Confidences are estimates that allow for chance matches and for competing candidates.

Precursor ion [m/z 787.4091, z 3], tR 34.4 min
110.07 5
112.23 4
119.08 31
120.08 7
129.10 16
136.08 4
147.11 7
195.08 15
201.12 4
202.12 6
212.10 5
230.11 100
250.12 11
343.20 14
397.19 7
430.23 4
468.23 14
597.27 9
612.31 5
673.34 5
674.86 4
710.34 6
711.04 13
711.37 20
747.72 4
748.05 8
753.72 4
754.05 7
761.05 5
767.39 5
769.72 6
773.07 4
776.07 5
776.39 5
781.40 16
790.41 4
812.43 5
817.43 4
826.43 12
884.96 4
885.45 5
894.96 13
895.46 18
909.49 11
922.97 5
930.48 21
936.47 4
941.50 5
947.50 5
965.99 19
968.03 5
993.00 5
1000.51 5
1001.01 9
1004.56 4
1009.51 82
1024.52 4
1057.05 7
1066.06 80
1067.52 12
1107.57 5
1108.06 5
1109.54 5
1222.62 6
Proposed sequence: TQISAAHTREQLDKAIEAFCK (very strong, 99%)
PTMs: none; Molecular formula: C101H166N30O33S; Calculated monoisotopic mass: 2359.1954 Da; Share of listed intensity explained: 76%; Backbone bonds with an ion: 16 of 20; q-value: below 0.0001; Protein match: 2-amino-3-ketobutyrate coenzyme A ligase (kbl, B2ULD3); Protein positions: 370-390; Protein's organism: Akkermansia muciniphila
Identified fragments: [(110.07, "H immonium"), (120.08, "F immonium"), (129.10, "y1-H2O"), (147.11, "y1"), (201.12, "internal IS"), (202.12, "a2"), (212.10, "b2-H2O"), (230.11, "b2"), (250.12, "y2"), (343.20, "b3"), (397.19, "y3"), (430.23, "b4"), (468.23, "y4"), (597.27, "y5"), (612.31, "b11(2+)"), (673.34, "y18(3+)"), (711.04, "y19(3+)"), (711.37, "y19(3+) iso1"), (753.72, "y20(3+)"), (754.05, "y20(3+) iso1"), (767.39, "y13-NH3(2+)"), (781.40, "y7"), (790.41, "b14(2+)"), (817.43, "b15-NH3(2+)"), (826.43, "y14(2+)"), (894.96, "y15(2+)"), (895.46, "y15(2+) iso1"), (909.49, "y8"), (930.48, "y16(2+)"), (965.99, "y17(2+)"), (1000.51, "y18-H2O(2+)"), (1001.01, "y18-NH3(2+)"), (1009.51, "y18(2+)"), (1024.52, "y9"), (1057.05, "y19-H2O(2+)"), (1066.06, "y19(2+)")]

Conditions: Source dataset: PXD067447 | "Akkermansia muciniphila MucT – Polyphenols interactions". Species sampled: Akkermansia muciniphila ATCC BAA-835. The sample: strain: MucT (ATCC BAA-835); material: cells; medium: basal medium; treatment: vehicle control; time: 21 h. Enzymatic digestion was performed using trypsin. MS/MS on Orbitrap Exploris 480, fragmentation by HCD.